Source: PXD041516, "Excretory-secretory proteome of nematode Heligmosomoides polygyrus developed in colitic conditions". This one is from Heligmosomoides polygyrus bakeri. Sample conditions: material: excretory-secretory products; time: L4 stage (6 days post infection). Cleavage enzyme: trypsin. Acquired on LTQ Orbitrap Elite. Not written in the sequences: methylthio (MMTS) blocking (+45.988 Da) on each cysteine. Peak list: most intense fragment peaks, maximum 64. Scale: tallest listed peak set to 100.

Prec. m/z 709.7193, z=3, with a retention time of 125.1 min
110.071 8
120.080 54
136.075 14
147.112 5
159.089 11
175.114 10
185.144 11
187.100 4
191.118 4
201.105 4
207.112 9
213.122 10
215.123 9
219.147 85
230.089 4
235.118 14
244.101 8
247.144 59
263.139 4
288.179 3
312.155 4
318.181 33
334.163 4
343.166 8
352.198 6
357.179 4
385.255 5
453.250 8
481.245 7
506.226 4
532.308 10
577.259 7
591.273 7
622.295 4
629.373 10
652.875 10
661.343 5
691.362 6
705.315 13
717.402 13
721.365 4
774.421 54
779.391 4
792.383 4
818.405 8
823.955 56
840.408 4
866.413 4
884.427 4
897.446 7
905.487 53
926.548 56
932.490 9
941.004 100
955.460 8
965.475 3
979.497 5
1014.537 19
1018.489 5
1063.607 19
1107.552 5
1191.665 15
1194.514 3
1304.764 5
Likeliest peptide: VFAYVNEIQHPLSPFPIR (prob. 99%)
Modified residues: none; Elemental formula: C102H151N25O25; Matched intensity: 76%; Bond coverage: 12 of 17; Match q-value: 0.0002
Fragment matches: immonium H (110.071), immonium F (120.080), immonium Y (136.075), a2 (219.147), HP internal (235.118), b2 (247.144), YV internal (263.139), b3 (318.181), NEI internal (357.179), y3 (385.255), a4 (453.250), b4 (481.245), YVNE internal (506.226), y9^2 (532.308), y5 (629.373), y11^2 (652.875), y12^2 (717.402), y13^2 (774.421), y14^2 (823.955), y15^2 (905.487), y8 (926.548), y16-NH3^2 (932.490), y16^2 (941.004), y17^2 (1014.537), y9 (1063.607), y10 (1191.665)